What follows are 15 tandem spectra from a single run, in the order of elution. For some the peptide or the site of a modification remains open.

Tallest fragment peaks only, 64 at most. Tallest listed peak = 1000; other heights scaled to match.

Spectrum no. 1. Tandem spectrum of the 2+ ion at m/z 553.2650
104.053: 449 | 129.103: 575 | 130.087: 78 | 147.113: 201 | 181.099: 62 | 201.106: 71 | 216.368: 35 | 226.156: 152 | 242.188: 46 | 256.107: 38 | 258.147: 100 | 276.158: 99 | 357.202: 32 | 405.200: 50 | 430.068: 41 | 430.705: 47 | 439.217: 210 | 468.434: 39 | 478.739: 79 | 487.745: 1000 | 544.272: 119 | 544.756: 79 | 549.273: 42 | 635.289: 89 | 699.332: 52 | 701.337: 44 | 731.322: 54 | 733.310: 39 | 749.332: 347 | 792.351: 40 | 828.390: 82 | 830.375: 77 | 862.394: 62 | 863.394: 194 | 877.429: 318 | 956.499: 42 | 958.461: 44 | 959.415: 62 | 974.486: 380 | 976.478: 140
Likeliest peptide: MPKNTEEEK
Probability correct: 99%
Assigned peaks: 487.745 is y8 2+ | 129.103 is y1-H2O | 104.053 is immonium M | 974.486 is y8 | 749.332 is y6 | 877.429 is y7 | 439.217 is y7 2+ | 147.113 is y1 | 226.156 is internal PK | 258.147 is y2-H2O | 276.158 is y2 | 635.289 is y5 | 544.756 is precursor-NH3 2+ | 478.739 is y8-H2O 2+ | 130.087 is y1-NH3 | 830.375 is b7 | 201.106 is a2 | 959.415 is b8 | 731.322 is y6-H2O | 699.332 is internal PKNTEE | 405.200 is y3 | 430.705 is y7-NH3 2+ | 701.337 is b6 | 357.202 is b3

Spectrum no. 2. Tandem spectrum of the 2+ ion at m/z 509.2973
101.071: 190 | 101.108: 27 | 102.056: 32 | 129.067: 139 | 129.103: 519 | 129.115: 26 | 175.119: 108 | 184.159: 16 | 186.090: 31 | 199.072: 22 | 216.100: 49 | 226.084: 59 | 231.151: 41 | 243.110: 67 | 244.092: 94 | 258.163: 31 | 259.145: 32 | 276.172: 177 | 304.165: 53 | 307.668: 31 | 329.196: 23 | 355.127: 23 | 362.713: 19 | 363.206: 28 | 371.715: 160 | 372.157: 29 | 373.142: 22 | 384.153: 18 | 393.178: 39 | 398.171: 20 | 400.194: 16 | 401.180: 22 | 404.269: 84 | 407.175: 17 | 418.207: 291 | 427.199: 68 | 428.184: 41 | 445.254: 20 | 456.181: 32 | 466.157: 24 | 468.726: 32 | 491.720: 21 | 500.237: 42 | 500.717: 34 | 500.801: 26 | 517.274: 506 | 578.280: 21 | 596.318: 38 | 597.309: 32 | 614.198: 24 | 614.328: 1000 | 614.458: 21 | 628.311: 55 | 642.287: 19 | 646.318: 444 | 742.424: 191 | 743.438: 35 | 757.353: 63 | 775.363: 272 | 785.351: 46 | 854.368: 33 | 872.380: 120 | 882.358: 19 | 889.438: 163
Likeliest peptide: KFKPTSPGR
Probability correct: 99%
Assigned peaks: 614.328 is y6 | 517.274 is y5 | 742.424 is y7 | 276.172 is b2 | 371.715 is y7 2+ | 175.119 is y1 | 404.269 is b3 | 596.318 is y6-H2O | 259.145 is y5 2+ | 597.309 is y6-NH3 | 258.163 is b2-H2O | 307.668 is y6 2+ | 363.206 is y7-NH3 2+ | 101.108 is a1 | 129.115 is immonium R | 329.196 is y3 | 445.254 is y8 2+ | 362.713 is y7-H2O 2+
Probable co-eluting peptide: GANEEVNER [z=2] - 129.067 is b2 | 243.110 is b3 | 304.165 is y2 | 372.157 is b4 | 418.207 is y3 | 646.318 is y5 | 775.363 is y6

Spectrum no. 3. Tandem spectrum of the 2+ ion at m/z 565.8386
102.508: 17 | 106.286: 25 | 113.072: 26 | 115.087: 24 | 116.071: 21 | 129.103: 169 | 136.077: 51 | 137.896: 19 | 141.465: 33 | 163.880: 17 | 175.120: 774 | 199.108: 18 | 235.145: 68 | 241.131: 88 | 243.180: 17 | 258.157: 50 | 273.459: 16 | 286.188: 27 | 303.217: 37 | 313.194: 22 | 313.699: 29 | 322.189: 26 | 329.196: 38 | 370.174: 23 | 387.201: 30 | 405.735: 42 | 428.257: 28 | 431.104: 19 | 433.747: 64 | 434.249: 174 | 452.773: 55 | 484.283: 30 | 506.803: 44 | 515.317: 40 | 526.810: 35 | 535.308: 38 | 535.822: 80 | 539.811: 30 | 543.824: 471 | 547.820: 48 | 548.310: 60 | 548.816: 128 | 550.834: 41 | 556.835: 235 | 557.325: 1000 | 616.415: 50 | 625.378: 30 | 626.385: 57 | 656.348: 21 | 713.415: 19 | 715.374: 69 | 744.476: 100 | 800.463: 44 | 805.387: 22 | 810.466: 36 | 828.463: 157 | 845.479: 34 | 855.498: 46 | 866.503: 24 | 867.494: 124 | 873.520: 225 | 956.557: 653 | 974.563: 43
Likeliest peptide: TREQSLLKR
Probability correct: 99%
Assigned peaks: 557.325 is precursor-NH3 2+ | 175.120 is y1 | 956.557 is b8 | 556.835 is precursor-H2O 2+ | 873.520 is y7 | 828.463 is b7 | 744.476 is y6 | 241.131 is b2-NH3 | 715.374 is b6 | 258.157 is b2 | 616.415 is y5 | 506.803 is y8-NH3 2+ | 800.463 is a7 | 515.317 is y8 2+ | 303.217 is y2 | 387.201 is b3 | 428.257 is y7-H2O 2+ | 286.188 is y2-NH3 | 370.174 is b3-NH3

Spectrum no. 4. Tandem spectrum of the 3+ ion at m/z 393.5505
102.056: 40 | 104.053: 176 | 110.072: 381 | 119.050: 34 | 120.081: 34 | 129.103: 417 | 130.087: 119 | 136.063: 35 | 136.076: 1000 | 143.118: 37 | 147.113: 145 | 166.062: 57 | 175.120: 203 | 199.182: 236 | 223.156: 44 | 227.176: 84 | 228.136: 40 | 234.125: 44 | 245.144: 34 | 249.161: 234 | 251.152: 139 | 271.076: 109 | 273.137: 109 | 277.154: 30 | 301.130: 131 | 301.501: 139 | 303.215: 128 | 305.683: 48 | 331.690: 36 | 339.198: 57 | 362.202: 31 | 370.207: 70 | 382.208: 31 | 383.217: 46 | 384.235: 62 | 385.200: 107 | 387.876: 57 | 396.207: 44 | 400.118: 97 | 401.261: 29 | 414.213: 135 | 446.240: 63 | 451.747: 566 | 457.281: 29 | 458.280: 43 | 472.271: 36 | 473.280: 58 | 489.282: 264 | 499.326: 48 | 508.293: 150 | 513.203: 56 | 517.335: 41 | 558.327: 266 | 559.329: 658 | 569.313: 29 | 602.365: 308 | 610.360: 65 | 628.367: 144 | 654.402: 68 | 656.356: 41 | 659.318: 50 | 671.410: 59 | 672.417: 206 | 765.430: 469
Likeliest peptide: YLHYLGEKR
Probability correct: 99%
Assigned peaks: 136.076 is immonium Y | 451.747 is y7 2+ | 765.430 is y6 | 110.072 is immonium H | 602.365 is y5 | 489.282 is y4 | 249.161 is a2 | 175.120 is y1 | 508.293 is y8 2+ | 251.152 is internal LH | 301.501 is y7 3+ | 414.213 is b3 | 301.130 is internal HY | 303.215 is y2 | 273.137 is internal HY-CO | 339.198 is y8 3+ | 387.876 is precursor-NH3 3+ | 383.217 is y6 2+ | 223.156 is internal LH-CO | 396.207 is b3-H2O | 102.056 is immonium E | 245.144 is y4 2+ | 277.154 is b2

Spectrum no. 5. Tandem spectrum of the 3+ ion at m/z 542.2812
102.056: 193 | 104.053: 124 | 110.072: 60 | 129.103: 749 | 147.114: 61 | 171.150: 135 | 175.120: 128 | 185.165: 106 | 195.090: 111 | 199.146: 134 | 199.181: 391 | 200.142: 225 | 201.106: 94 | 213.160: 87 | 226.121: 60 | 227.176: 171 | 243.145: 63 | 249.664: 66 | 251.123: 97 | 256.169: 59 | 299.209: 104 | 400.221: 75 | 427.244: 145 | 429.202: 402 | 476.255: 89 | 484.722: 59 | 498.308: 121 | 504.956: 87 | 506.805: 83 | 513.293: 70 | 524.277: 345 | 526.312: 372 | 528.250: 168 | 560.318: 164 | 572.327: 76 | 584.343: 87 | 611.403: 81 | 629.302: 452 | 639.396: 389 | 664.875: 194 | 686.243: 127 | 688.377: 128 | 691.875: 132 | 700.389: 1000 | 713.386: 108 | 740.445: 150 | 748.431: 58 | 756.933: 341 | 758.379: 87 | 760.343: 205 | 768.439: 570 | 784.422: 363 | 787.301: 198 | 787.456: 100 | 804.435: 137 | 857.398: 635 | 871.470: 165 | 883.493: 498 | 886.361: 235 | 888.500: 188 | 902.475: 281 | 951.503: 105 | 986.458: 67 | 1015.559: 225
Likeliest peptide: GRNVVLEPMTSHER
Probability correct: 99%
Assigned peaks: 857.398 is y7 | 768.439 is b7 | 629.302 is y5 | 429.202 is y7 2+ | 639.396 is b6 | 526.312 is b5 | 760.343 is y6 | 102.056 is immonium E | 528.250 is y4 | 740.445 is a7 | 427.244 is b4 | 175.120 is y1 | 104.053 is immonium M | 611.403 is a6 | 110.072 is immonium H | 484.722 is y8-H2O 2+

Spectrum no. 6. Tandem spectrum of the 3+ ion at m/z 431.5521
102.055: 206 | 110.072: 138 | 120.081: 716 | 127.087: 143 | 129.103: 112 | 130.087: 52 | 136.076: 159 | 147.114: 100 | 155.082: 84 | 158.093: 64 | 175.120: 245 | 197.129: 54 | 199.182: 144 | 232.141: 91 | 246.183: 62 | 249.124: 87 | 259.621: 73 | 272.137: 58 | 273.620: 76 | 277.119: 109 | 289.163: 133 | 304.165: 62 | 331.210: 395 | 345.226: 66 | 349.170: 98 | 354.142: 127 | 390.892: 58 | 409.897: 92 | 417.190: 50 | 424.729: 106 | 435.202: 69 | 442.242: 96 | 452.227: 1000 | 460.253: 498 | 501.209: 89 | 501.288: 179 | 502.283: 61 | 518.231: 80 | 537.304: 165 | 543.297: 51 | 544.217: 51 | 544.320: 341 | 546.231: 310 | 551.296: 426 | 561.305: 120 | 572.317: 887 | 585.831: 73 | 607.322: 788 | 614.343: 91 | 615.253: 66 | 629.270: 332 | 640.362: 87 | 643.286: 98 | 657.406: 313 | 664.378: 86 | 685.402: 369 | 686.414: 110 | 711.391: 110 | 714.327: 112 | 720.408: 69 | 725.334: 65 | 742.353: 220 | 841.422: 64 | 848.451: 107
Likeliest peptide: TDHFQLVYNR
Probability correct: 99%
Assigned peaks: 452.227 is y3 | 120.081 is immonium F | 551.296 is y4 | 629.270 is b5 | 175.120 is y1 | 742.353 is b6 | 136.076 is immonium Y | 110.072 is immonium H | 289.163 is y2 | 354.142 is b3 | 501.209 is b4 | 664.378 is y5 | 435.202 is y3-NH3 | 725.334 is b6-NH3 | 158.093 is y1-NH3 | 841.422 is b7 | 272.137 is y2-NH3
Probable co-eluting peptide: RVTSGAIFEVGR [z=3] - 232.141 is y2 | 331.210 is y3 | 460.253 is y4 | 572.317 is b6 | 607.322 is y5 | 685.402 is b7 | 720.408 is y6

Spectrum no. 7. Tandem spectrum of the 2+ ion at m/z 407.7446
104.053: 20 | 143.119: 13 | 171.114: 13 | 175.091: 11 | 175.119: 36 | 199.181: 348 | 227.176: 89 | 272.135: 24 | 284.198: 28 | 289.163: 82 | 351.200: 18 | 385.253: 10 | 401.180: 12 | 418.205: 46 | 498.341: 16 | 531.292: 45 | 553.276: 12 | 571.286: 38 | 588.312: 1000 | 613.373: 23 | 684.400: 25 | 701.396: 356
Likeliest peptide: ILGLENR
Probability correct: 99%
Assigned peaks: 588.312 is y5 | 701.396 is y6 | 199.181 is a2 | 227.176 is b2 | 289.163 is y2 | 418.205 is y3 | 531.292 is y4 | 571.286 is y5-NH3 | 175.119 is y1 | 284.198 is b3 | 272.135 is y2-NH3 | 351.200 is y6 2+ | 143.119 is internal LG-CO | 171.114 is internal LG | 401.180 is y3-NH3

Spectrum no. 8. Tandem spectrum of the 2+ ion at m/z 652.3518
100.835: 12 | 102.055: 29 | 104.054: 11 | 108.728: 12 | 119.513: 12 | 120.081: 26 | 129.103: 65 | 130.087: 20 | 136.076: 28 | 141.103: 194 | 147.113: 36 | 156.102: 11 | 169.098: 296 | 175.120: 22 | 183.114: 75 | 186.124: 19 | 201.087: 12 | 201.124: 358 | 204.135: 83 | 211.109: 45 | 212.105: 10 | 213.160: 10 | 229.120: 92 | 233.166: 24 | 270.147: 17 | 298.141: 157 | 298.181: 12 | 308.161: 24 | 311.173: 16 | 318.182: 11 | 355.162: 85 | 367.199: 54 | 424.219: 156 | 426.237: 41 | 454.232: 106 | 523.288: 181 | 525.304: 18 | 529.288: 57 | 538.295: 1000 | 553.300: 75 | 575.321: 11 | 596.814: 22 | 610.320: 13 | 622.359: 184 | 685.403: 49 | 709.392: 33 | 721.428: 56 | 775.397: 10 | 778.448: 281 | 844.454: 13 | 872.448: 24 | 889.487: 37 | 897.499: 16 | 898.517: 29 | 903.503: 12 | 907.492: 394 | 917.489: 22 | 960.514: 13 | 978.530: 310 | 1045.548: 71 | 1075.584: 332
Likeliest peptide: EVPAEGVVVGYGK
Probability correct: 99%
Assigned peaks: 538.295 is y11 2+ | 907.492 is y9 | 201.124 is a2 | 1075.584 is y11 | 978.530 is y10 | 169.098 is internal PA | 778.448 is y8 | 141.103 is internal PA-CO | 622.359 is y6 | 523.288 is y5 | 298.141 is internal PAE | 424.219 is y4 | 454.232 is internal PAEGV | 229.120 is b2 | 355.162 is internal PAEG | 204.135 is y2 | 553.300 is internal PAEGVV | 129.103 is y1-H2O | 529.288 is y11-H2O 2+ | 721.428 is y7 | 367.199 is y3 | 211.109 is b2-H2O | 889.487 is y9-H2O | 147.113 is y1 | 102.055 is a1 | 136.076 is immonium Y | 308.161 is b3-H2O | 130.087 is y1-NH3 | 186.124 is y2-H2O | 960.514 is y10-H2O | 201.087 is internal AE

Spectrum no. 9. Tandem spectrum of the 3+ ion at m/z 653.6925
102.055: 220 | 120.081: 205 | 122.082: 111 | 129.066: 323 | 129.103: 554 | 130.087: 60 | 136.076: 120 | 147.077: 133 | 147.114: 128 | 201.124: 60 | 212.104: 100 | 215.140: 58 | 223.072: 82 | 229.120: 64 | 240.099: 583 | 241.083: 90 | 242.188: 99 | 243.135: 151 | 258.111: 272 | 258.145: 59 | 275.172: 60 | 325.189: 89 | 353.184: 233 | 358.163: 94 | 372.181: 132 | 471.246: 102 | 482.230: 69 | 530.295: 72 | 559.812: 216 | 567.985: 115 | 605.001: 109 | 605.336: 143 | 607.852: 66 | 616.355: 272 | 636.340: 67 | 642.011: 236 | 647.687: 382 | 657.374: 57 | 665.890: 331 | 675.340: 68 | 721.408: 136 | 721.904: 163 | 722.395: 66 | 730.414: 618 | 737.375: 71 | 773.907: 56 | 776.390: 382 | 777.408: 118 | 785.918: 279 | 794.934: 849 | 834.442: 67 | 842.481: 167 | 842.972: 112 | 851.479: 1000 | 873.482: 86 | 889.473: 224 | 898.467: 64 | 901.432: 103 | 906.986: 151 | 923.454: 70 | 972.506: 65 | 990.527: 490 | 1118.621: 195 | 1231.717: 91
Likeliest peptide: EQLEEVLKTLTDREQK
Probability correct: 90%
Assigned peaks: 851.479 is y14 2+ | 794.934 is y13 2+ | 730.414 is y12 2+ | 240.099 is b2-H2O | 129.103 is y1-H2O | 990.527 is y8 | 647.687 is precursor-H2O 3+ | 776.390 is y6 | 665.890 is y11 2+ | 785.918 is y13-H2O 2+ | 258.111 is b2 | 616.355 is y10 2+ | 353.184 is b3-H2O | 889.473 is y7 | 102.055 is a1 | 559.812 is y9 2+ | 1118.621 is y9 | 842.481 is y14-H2O 2+ | 721.904 is y12-NH3 2+ | 243.135 is internal LE | 906.986 is b15 2+ | 721.408 is y12-H2O 2+ | 372.181 is internal LEE | 147.114 is y1 | 567.985 is y14 3+ | 842.972 is y14-NH3 2+ | 471.246 is internal LEEV | 242.188 is internal LK | 358.163 is internal EEV | 1231.717 is y10 | 241.083 is b2-NH3 | 530.295 is y13 3+ | 482.230 is b4-H2O | 675.340 is y5 | 834.442 is b14-NH3 2+ | 607.852 is y10-NH3 2+ | 972.506 is y8-H2O | 229.120 is internal EV | 898.467 is b15-NH3 2+ | 275.172 is y2 | 130.087 is y1-NH3 | 201.124 is internal EV-CO | 258.145 is y2-NH3 | 215.140 is internal TL | 657.374 is y11-NH3 2+

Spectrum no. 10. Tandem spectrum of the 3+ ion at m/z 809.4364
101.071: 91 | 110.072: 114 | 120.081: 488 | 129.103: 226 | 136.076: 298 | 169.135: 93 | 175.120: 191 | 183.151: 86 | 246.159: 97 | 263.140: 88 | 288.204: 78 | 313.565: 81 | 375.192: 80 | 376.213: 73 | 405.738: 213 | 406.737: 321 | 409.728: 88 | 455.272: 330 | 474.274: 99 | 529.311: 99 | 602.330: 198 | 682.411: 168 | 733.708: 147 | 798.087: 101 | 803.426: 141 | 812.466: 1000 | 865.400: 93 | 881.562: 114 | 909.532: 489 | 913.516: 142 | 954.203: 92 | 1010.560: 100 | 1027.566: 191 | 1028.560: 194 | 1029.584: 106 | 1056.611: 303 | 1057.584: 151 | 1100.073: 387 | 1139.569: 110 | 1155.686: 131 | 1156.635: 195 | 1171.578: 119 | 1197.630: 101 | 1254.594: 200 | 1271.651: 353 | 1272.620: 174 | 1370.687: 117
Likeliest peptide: VMRPVVQVFVDENTPIQEVAR
Probability correct: 99%
Assigned peaks: 812.466 is y7 | 909.532 is b8 | 120.081 is immonium F | 1271.651 is y11 | 455.272 is b8 2+ | 406.737 is y7 2+ | 1056.611 is b9 | 405.738 is b7 2+ | 1254.594 is y11-NH3 | 602.330 is y5 | 1028.560 is y9 13C | 1027.566 is y9 | 175.120 is y1 | 682.411 is b6 | 913.516 is y8 | 803.426 is precursor-H2O 3+ | 1155.686 is b10 | 1370.687 is y12 | 1139.569 is y10-NH3 | 474.274 is y4 | 246.159 is y2 | 101.071 is immonium Q

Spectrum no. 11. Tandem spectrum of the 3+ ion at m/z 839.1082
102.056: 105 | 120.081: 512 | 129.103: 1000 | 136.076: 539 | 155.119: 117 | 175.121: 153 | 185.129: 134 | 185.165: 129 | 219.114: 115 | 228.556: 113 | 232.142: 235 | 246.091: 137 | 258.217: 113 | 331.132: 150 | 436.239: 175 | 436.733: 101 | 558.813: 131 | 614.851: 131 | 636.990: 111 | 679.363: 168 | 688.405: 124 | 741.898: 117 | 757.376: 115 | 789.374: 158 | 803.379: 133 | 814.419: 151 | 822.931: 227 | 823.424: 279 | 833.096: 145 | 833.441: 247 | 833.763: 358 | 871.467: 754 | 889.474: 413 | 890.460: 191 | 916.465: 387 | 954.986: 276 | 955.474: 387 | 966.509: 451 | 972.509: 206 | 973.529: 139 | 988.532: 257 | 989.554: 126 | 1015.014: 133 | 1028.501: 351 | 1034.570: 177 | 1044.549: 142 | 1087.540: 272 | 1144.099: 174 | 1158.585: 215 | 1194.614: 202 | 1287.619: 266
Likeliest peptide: KTDESELLKALEADTPQSVLDGR
Probability correct: 90%
Assigned peaks: 871.467 is y8 | 955.474 is y9-NH3 | 916.465 is b8 | 1087.540 is y10 | 1287.619 is y12 | 833.441 is precursor-NH3 3+ | 232.142 is y2 | 822.931 is b15 2+ | 1158.585 is y11 | 972.509 is y9 | 436.239 is y8 2+ | 679.363 is b12 2+ | 175.121 is y1 | 814.419 is b15-NH3 2+ | 833.096 is precursor-H2O 3+ | 1044.549 is b9 | 803.379 is b7 | 614.851 is b11 2+ | 757.376 is y7-NH3 | 102.056 is immonium E

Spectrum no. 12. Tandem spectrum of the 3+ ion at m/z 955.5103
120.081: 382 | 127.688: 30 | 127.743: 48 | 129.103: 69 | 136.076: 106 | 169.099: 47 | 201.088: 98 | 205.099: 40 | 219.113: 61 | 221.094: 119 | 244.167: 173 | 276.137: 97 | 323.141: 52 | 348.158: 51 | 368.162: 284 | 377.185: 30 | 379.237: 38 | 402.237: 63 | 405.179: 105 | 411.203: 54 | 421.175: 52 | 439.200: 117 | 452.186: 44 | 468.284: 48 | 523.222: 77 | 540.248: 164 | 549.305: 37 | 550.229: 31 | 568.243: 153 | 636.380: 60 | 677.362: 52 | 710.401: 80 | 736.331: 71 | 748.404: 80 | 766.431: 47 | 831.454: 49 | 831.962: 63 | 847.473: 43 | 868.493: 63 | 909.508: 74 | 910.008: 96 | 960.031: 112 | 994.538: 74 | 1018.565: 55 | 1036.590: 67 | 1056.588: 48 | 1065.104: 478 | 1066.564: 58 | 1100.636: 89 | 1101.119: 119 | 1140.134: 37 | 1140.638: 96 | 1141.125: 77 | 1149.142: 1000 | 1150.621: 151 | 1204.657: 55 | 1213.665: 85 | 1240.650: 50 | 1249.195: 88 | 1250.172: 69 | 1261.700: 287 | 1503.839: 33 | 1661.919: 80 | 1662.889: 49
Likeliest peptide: YGFAEPAPLTGVGTNKPGIFVAGAFSAPK
Probability correct: 99%
Assigned peaks: 1149.142 is y24 2+ | 1065.104 is y22 2+ | 120.081 is immonium F | 1261.700 is y13 | 368.162 is b3 | 244.167 is y2 | 540.248 is a5 | 568.243 is b5 | 221.094 is b2 | 439.200 is b4 | 960.031 is y20 2+ | 136.076 is immonium Y | 405.179 is internal GFAE | 201.088 is internal AE | 276.137 is internal GFA | 910.008 is y19 2+ 13C | 1140.638 is y24-NH3 2+ | 1249.195 is y26 2+ | 1213.665 is y25 2+ | 1661.919 is y17 | 748.404 is y8 | 909.508 is y19 2+ | 994.538 is y10 | 736.331 is b7 | 129.103 is y1-H2O | 831.962 is y17 2+ 13C | 402.237 is y4 | 219.113 is internal FA | 1204.657 is y25-H2O 2+ | 411.203 is a4 | 677.362 is y7 | 348.158 is internal FAE | 831.454 is y17 2+ | 1056.588 is y22-NH3 2+ | 468.284 is internal PLTGV | 169.099 is internal PA | 847.473 is y9 | 205.099 is internal GF | 379.237 is internal PAPL | 549.305 is y5 | 1140.134 is y24-H2O 2+ | 1503.839 is y15 | 550.229 is b5-H2O | 377.185 is internal AFSA

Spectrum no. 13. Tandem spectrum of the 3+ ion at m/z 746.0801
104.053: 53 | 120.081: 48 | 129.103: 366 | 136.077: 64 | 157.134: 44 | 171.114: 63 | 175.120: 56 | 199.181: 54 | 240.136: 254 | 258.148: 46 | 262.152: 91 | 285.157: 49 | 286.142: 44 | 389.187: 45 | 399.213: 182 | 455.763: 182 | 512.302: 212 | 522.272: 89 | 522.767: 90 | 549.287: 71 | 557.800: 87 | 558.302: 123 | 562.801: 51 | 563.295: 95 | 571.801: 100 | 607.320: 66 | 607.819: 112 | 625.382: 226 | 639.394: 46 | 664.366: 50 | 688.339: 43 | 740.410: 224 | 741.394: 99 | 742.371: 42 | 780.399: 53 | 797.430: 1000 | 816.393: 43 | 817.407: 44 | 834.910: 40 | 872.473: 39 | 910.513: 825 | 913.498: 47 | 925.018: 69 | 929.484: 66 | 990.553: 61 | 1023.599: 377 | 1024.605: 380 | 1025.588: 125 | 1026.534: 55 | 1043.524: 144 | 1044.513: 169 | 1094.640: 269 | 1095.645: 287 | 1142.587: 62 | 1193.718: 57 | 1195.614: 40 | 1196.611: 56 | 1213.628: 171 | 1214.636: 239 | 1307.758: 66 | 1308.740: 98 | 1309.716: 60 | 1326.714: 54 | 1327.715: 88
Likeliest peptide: EKMGQLAGLNVAIIGDILHSR picked at isotope +1
Probability correct: 90%
Assigned peaks: 797.430 is y7 | 910.513 is y8 | 1024.605 is y9 13C | 1023.599 is y9 | 1095.645 is y10 13C | 1094.640 is y10 | 240.136 is b2-H2O | 625.382 is y5 | 740.410 is y6 | 512.302 is y4 | 455.763 is y8 2+ | 399.213 is y3 | 262.152 is y2 | 1307.758 is y12 | 171.114 is internal GL | 1193.718 is y11 | 175.120 is y1 | 1196.611 is b12-NH3 13C | 780.399 is y7-NH3 | 104.053 is immonium M | 562.801 is b11-NH3 2+ | 285.157 is internal GLN | 258.148 is b2 | 389.187 is b3 | 286.142 is internal IGD | 1195.614 is b12-NH3

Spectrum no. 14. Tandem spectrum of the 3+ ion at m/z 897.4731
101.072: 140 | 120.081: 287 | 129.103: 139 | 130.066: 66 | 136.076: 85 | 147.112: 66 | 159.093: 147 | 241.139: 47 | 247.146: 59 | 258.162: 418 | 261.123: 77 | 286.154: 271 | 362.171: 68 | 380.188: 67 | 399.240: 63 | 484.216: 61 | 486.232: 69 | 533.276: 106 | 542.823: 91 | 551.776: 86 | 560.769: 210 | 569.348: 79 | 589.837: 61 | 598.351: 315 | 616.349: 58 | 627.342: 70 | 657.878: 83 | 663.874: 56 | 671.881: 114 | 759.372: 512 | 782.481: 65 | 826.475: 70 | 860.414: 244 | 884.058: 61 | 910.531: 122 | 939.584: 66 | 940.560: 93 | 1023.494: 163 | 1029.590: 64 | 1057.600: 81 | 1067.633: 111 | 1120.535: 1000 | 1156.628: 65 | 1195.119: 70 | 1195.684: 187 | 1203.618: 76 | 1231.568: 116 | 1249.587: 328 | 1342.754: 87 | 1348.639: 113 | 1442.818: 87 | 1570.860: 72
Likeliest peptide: WVLGLKELQQFVEPYTPEWAEK
Probability correct: 99%
Assigned peaks: 1120.535 is y9 | 759.372 is y6 | 258.162 is a2 | 1249.587 is y10 | 598.351 is b10 2+ | 120.081 is immonium F | 286.154 is b2 | 860.414 is y7 | 560.769 is y9 2+ | 1195.684 is b10 | 1023.494 is y8 | 159.093 is immonium W | 101.072 is immonium Q | 129.103 is y1-H2O | 1231.568 is y10-H2O | 671.881 is b11 2+ | 1348.639 is y11 | 1067.633 is b9 | 533.276 is y4 | 1342.754 is b11 | 136.076 is immonium Y | 569.348 is b5 | 261.123 is internal PY | 1570.860 is b13 | 826.475 is b7 | 362.171 is internal PYT | 380.188 is y6 2+ | 130.066 is y2-NH3 2+ | 147.112 is y1 | 939.584 is b8 | 399.240 is b3 | 589.837 is b10-NH3 2+ | 247.146 is internal FV

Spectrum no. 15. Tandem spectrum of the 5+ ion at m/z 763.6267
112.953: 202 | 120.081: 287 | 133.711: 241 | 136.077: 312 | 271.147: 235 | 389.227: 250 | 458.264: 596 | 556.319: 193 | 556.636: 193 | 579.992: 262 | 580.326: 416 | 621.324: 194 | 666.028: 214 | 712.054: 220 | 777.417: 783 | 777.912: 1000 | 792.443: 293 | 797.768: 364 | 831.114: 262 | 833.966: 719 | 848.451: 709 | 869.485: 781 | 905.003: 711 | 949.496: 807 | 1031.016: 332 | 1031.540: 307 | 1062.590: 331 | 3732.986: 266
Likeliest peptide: TADKAVILGGDRADVALAALETSTSVLILTGGLYPDVK
Probability correct: 60%
Lower-ranked matches: none of these (40%)
Assigned peaks: 777.912 is b16 2+ 13C | 949.496 is y9 | 777.417 is b16 2+ | 869.485 is b18 2+ | 833.966 is b17 2+ | 905.003 is b19 2+ | 848.451 is y8 | 458.264 is y4 | 580.326 is b18 3+ 13C | 1062.590 is y10 | 136.077 is immonium Y | 579.992 is b18 3+ | 621.324 is y5 | 556.319 is b17 3+

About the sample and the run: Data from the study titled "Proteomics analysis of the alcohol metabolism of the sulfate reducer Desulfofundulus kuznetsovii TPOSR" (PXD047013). Organism of origin: Desulfofundulus sp. TPOSR. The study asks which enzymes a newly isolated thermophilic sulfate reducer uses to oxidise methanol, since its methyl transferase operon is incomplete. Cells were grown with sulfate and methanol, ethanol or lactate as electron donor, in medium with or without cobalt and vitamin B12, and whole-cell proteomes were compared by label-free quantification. Digestion of the proteins employed trypsin. Run on Orbitrap Exploris 480, fragmented with HCD.